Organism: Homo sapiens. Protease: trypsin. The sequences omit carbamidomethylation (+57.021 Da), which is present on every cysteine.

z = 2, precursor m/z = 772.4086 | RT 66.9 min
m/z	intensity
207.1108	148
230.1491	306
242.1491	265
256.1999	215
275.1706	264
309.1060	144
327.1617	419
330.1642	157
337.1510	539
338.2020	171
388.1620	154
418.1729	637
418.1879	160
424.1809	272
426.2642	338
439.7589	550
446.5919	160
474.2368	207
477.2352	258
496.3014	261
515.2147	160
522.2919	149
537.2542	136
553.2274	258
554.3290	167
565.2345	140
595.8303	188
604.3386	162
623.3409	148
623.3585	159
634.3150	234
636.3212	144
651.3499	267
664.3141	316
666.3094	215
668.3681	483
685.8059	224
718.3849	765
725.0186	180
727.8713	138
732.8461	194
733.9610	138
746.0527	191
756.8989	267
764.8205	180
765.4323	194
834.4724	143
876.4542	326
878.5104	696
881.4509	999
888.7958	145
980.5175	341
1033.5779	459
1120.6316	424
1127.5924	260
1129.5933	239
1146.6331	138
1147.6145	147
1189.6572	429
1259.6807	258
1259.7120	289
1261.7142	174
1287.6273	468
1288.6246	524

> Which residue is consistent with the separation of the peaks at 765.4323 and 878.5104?
Spacing 113.0781 -> leucine or isoleucine (L/I), residue mass 113.0841.

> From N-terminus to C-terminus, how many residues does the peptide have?
Number of residues: 14.

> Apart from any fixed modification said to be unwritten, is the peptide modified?
None to report.

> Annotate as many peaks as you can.
878.5104  b8
337.1510  y3
668.3681  b6
1189.6572  b11-H2O
1120.6316  b10
876.4542  y8
424.1809  y4
651.3499  b6-NH3
242.1491  b2
553.2274  y5
477.2352  internal-LESF
666.3094  y6
765.4323  b7
338.2020  b3-NH3
554.3290  b5
330.1642  internal-LES

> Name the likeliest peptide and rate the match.
1. QLLQANPILESFGN [confident, 99%]